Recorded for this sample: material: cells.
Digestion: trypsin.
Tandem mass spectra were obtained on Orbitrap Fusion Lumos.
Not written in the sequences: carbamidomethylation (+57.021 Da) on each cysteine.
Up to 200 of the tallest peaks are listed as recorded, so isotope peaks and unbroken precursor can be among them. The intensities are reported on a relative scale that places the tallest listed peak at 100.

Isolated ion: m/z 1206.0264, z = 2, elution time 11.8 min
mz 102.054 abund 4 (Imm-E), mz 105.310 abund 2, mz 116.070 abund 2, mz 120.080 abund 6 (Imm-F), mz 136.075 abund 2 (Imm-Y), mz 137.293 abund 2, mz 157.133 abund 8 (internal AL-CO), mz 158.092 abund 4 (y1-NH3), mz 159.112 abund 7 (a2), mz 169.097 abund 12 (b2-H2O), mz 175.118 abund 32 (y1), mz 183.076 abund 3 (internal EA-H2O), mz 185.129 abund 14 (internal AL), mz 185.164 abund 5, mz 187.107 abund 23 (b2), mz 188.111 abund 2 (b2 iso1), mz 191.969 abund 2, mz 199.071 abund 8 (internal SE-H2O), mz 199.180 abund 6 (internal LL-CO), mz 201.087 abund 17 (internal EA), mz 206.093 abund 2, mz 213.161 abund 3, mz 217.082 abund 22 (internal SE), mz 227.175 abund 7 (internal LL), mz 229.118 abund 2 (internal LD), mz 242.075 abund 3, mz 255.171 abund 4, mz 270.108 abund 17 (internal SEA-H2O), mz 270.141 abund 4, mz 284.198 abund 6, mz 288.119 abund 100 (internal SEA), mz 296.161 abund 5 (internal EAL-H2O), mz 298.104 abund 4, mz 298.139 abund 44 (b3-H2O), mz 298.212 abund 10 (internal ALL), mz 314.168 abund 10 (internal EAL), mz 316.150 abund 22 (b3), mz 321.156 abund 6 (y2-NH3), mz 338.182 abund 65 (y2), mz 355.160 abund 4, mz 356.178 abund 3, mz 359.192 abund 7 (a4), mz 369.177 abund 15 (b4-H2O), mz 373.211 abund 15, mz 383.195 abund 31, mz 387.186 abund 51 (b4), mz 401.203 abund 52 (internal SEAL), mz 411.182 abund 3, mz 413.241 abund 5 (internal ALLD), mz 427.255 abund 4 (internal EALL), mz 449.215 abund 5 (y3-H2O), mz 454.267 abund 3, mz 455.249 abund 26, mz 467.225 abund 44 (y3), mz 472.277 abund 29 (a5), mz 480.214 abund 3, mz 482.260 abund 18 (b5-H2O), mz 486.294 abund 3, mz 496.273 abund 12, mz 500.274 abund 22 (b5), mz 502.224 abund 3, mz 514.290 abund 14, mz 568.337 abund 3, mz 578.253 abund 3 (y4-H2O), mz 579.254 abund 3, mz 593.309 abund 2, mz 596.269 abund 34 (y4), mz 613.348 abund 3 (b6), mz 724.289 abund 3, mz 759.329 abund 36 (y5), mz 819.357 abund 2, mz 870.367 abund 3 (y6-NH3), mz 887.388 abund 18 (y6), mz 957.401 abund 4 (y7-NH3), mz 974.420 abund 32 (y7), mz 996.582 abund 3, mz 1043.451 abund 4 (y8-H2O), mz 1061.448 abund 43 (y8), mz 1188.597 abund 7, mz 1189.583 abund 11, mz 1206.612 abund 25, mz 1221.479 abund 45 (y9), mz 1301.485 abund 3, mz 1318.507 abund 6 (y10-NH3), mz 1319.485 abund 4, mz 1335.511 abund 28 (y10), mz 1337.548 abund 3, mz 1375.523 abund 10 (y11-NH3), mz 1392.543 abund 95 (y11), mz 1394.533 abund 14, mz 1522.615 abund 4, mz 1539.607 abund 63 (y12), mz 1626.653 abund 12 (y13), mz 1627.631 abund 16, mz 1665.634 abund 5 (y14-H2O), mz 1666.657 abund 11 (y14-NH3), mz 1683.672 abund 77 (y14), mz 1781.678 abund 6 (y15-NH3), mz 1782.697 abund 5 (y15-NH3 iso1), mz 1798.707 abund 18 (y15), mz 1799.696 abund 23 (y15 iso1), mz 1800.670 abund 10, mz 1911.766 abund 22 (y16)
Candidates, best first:
1. VSEALLDGSFGNCSSQYEEYR	0.99
Molecular formula: C102H151N27O39S
Calculated mass: 2410.0383 Da
Bond coverage: 19 of 20